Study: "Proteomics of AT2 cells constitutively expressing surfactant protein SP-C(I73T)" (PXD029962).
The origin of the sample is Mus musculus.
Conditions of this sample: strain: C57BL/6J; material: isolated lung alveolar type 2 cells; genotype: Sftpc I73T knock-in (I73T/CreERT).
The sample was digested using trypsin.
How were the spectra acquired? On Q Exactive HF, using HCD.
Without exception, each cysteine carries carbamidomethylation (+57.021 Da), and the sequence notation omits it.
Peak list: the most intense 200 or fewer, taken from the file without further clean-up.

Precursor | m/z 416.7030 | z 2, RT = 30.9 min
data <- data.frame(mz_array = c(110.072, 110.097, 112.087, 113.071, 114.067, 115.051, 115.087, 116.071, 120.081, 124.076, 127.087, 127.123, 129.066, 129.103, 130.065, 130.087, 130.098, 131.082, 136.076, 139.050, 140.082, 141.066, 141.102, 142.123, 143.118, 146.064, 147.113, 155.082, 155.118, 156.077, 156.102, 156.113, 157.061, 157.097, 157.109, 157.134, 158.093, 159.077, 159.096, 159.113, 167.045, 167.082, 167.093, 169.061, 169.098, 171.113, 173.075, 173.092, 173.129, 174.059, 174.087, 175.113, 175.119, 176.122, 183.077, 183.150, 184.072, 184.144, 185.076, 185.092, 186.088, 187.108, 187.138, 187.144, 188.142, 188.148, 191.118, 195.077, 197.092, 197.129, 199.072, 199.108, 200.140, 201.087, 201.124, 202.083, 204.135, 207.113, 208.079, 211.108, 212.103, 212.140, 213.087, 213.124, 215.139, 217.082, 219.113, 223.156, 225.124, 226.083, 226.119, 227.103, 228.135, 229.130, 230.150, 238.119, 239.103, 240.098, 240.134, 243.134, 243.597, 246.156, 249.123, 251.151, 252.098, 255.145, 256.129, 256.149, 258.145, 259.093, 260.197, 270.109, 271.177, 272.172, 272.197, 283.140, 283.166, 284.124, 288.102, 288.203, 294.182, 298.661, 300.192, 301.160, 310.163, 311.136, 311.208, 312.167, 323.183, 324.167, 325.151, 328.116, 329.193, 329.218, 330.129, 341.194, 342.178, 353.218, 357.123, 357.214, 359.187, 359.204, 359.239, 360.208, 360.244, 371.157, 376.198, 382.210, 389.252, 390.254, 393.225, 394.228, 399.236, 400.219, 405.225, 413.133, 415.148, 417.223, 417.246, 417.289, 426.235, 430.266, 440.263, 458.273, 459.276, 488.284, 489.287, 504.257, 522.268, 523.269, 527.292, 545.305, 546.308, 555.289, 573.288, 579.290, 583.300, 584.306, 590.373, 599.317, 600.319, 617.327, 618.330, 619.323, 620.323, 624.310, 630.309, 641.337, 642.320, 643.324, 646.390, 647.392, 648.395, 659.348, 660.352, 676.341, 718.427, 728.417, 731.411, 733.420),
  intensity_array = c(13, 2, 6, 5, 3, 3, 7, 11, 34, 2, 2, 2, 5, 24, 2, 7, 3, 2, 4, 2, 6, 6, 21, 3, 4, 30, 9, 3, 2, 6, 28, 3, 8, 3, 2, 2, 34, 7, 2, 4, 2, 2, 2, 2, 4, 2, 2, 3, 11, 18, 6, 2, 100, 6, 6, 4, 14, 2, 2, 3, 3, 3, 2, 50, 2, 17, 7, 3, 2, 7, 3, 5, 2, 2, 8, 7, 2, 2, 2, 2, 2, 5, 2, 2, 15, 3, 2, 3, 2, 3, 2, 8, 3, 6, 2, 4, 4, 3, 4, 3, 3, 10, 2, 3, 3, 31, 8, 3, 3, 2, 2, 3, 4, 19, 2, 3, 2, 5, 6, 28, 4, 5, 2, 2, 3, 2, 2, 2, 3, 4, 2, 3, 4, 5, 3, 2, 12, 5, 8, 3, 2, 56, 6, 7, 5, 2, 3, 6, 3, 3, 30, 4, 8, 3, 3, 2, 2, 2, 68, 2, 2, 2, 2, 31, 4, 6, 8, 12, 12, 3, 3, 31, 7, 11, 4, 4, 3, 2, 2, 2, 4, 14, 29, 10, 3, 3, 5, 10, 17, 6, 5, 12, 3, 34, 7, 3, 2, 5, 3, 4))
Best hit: (+42.01)-MNSVSPR
Confidence in the match: high
Close rivals: none in contention
Monoisotopic mass: 831.3909 Da
Error: +0.7 ppm
Bond coverage: 6 of 6
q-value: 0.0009
Protein: 3-alpha-hydroxysteroid dehydrogenase type 1 (Akr1c14, Q91WT7)
Position in protein: 1-7
Organism: Mus musculus
Measured neutral mass: 831.391 Da
Residues the ladder does not order: none
Assigned peaks:
112.087 immonium R-NH3
146.064 a1
157.109 y1-H2O
158.093 y1-NH3
159.096 y1-NH3 isotope
174.059 b1
175.119 y1
176.122 y1 isotope
255.145 y2-NH3
256.149 y2-NH3 isotope
272.172 y2
288.102 b2
341.194 y3-H2O
342.178 y3-NH3
357.123 b3-H2O
359.204 y3
360.208 y3 isotope
440.263 y4-H2O
458.273 y4
459.276 y4 isotope
527.292 y5-H2O
545.305 y5
546.308 y5 isotope
641.337 y6-H2O
642.320 y6-NH3
643.324 y6-NH3 isotope
659.348 y6
660.352 y6 isotope